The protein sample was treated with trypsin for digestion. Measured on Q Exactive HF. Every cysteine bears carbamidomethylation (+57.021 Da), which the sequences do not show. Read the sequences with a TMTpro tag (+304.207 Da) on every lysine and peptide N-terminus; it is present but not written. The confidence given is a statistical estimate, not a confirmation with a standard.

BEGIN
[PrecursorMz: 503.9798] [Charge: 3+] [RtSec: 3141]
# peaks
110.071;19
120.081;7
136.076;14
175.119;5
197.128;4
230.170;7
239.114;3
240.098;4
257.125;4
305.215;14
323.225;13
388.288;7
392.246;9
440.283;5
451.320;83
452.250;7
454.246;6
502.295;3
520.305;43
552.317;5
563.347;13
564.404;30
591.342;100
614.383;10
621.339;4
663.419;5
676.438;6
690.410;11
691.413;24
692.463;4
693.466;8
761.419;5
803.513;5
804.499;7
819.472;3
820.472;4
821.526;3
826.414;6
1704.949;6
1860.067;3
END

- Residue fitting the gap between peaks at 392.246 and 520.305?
  Gap: 128.059 | Match: glutamine (Q) | Residue mass: 128.059

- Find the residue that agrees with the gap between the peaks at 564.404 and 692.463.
  The peaks are 128.059 apart, matching glutamine (Q) with residue mass 128.059.

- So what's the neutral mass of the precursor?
  First m/z − 1.00728, then × 3: 1508.918 Da.

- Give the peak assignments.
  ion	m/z
y1 +K	451.320
y2 +L	564.404
y3 +Q	692.463
b1 +S	392.246
b2 +Q	520.305
b3 +A	591.342
b4 +V	690.410
b2-18	502.295
a3	563.347
internal-QQ	257.125
whole tag	305.215

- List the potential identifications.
  SQAVQQLK (99%)

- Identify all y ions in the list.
  y1, y2 and y3.

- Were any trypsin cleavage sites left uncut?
  Missed sites: 0.

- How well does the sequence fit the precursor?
  theoretical_mz=503.9797; error=+0.3 ppm.

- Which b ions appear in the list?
  b1, b2, b3 and b4.